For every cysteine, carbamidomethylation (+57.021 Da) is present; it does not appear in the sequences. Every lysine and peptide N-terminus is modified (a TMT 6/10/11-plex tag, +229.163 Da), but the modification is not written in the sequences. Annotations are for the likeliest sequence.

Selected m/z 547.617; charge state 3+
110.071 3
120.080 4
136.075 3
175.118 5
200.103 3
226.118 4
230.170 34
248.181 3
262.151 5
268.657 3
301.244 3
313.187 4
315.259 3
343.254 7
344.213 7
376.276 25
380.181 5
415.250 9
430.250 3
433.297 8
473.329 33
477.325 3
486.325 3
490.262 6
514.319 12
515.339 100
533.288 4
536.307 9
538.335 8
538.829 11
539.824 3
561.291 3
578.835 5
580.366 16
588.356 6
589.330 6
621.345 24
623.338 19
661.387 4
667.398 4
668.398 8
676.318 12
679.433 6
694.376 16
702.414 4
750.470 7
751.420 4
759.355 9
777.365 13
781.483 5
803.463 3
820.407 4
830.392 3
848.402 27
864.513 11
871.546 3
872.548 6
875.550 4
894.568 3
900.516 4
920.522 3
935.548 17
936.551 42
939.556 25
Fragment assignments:
- 230.17: tag ion
- 268.66: y2²⁺
- 376.28: y1
- 430.25: b2
- 536.31: y2
- 561.29: b3
- 623.34: y3
- 676.32: b4
- 694.38: y4
- 759.36: b5-H2O
- 777.37: b5
- 820.41: a6
- 830.39: b6-H2O
- 848.40: b6
ID: AEMDTAVASCK (very high, 99%)
Chemical formula: C62[13C]8H119N15[15N]2O23S2 | Theoretical neutral mass: 1639.8315 Da | Explained intensity: 27% | Backbone bonds with an ion: 9 of 10 | From protein: methylmalonate-semialdehyde dehydrogenase (CoA acylating) (ALDH6A1, A0ABI8AAA9) | Position in protein: 112-122 | Measured neutral mass: 1639.829 Da | Stretches of unproven order: A1-E2

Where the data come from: The sample is from Felis catus. Digestion enzyme: trypsin. The instrument used was Orbitrap Fusion Lumos.